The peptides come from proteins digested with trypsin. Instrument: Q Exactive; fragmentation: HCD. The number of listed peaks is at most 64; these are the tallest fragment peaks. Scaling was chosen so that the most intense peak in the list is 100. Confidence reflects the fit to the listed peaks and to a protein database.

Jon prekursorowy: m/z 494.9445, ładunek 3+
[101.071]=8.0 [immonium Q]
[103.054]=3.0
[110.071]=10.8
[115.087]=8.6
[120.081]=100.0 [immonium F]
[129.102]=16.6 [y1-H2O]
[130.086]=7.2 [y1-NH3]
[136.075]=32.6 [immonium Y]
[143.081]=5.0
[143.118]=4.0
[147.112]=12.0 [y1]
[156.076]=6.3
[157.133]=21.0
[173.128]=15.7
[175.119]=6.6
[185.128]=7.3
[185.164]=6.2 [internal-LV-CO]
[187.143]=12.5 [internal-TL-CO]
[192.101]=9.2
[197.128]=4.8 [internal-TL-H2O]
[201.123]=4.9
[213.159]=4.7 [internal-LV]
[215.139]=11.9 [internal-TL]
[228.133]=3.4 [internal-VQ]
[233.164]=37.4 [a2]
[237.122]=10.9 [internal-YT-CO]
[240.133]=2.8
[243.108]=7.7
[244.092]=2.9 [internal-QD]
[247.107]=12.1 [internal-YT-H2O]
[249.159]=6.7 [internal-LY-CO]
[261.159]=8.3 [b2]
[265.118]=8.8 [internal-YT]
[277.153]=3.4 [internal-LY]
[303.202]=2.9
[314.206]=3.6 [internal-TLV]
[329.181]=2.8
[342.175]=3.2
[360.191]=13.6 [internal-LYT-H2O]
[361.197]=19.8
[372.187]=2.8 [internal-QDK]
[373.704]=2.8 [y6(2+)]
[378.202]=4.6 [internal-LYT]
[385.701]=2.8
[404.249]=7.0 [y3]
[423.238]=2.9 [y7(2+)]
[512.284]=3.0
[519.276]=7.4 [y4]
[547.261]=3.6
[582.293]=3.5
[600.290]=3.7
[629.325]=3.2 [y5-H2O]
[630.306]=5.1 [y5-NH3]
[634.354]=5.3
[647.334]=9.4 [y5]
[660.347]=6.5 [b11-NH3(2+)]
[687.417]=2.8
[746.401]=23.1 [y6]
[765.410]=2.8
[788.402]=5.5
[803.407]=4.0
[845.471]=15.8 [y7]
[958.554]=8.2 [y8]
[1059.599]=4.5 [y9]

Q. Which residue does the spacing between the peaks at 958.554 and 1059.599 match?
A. The difference is 101.045, which corresponds to threonine (T), residue mass 101.048.

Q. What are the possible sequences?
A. FLYTLVVQDKEK (very high, 99%)

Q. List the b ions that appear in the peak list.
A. b2.

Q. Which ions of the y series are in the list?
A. y1, y3, y4, y5, y6, y7, y8 and y9.

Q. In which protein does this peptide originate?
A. Large ribosomal subunit protein eL38 (RpL38, Q9W5N2), residues 41 to 52.